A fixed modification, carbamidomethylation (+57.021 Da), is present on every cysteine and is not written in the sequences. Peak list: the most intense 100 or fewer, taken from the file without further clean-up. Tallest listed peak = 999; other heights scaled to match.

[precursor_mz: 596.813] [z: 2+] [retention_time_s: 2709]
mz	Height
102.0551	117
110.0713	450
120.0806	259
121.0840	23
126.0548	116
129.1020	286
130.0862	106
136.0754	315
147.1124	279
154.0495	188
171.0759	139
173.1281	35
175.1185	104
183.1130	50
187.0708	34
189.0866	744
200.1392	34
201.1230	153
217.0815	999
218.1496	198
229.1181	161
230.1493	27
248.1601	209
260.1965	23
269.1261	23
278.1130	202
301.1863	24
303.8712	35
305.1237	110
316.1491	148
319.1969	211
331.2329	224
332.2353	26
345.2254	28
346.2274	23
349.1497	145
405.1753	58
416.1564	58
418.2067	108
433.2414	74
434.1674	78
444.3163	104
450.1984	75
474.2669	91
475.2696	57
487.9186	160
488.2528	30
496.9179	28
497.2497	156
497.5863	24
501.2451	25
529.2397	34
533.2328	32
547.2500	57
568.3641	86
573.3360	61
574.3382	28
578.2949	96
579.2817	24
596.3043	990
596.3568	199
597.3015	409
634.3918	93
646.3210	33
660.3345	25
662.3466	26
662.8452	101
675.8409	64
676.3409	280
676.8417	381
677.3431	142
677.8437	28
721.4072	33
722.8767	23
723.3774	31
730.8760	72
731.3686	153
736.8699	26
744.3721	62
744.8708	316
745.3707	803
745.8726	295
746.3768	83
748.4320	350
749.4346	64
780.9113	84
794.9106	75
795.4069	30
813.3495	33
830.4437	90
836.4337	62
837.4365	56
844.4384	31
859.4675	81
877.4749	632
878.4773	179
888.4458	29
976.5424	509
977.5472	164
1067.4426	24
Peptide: SEVENW[Trp->Kynurenin]LLAK [very likely, 90%]
Modified residues: oxidation to kynurenine on W6
Chemical formula: C53H85N13O18
Explained intensity: 39%
Backbone bonds with an ion: 8 of 9
Protein: Transmembrane protein 143 (TMEM143, Q96AN5)
Protein positions: 396-405
Neutral mass: 1191.611 Da
Fragment matches: 102.0551 imm E | 129.1020 y1-H2O | 130.0862 y1-NH3 | 147.1124 y1 | 189.0866 a2 | 200.1392 y2-H2O | 201.1230 y2-NH3 | 217.0815 b2 | 218.1496 y2 | 316.1491 b3 | 331.2329 y3 | 332.2353 y3 13C | 416.1564 internal ENW[Trp->Kynurenin]-H2O | 418.2067 internal NW[Trp->Kynurenin]L | 434.1674 internal ENW[Trp->Kynurenin] | 444.3163 y4 | 533.2328 internal VENW[Trp->Kynurenin] | 547.2500 internal ENW[Trp->Kynurenin]L | 634.3918 y5 | 748.4320 y6 | 749.4346 y6 13C | 859.4675 y7-H2O | 877.4749 y7 | 878.4773 y7 13C | 976.5424 y8 | 977.5472 y8 13C

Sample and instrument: Sample organism: Homo sapiens. Peptides were generated by digestion with trypsin. Fragmentation was carried out by HCD, with Q Exactive as the instrument.